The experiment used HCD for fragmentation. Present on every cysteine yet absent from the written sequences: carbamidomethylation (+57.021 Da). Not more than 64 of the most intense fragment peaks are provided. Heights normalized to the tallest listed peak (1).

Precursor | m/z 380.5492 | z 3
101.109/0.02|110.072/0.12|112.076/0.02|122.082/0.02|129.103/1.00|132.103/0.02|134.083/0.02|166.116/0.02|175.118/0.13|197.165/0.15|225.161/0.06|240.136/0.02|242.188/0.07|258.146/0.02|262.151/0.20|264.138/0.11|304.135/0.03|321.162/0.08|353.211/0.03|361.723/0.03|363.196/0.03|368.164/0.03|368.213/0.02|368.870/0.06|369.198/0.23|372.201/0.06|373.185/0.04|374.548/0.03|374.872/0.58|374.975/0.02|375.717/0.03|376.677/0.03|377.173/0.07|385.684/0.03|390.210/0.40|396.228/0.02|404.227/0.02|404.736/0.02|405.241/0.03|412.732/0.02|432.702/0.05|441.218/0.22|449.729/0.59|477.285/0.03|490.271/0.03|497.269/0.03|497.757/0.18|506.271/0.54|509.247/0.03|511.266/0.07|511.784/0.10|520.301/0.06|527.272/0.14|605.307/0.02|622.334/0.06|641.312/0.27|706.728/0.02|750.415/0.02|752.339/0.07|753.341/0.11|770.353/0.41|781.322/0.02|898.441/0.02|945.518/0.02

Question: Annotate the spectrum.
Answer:
175.118 y1
262.151 y2
390.210 y3
527.272 y4
264.138 y4^2
641.312 y5
321.162 y5^2
770.353 y6
385.684 y6^2
898.441 y7
449.729 y7^2
506.271 y8^2
242.188 b2
750.415 b6
375.717 b6^2
372.201 y3-H2O
373.185 y3-NH3
752.339 y6-H2O
753.341 y6-NH3
376.677 y6-H2O^2
377.173 y6-NH3^2
441.218 y7-NH3^2
497.269 y8-H2O^2
497.757 y8-NH3^2
225.161 b2-NH3
101.109 a1
374.548 parent-H2O^3
374.872 parent-NH3^3
240.136 int KE-H2O
258.146 int KE
509.247 int KENH
110.072 imm H

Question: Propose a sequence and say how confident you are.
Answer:
* KLKENHQSR: very high, 99%

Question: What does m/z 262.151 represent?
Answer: m/z 262.151 is assigned as y2, that is, the last 2 residues (SR), charge 1+.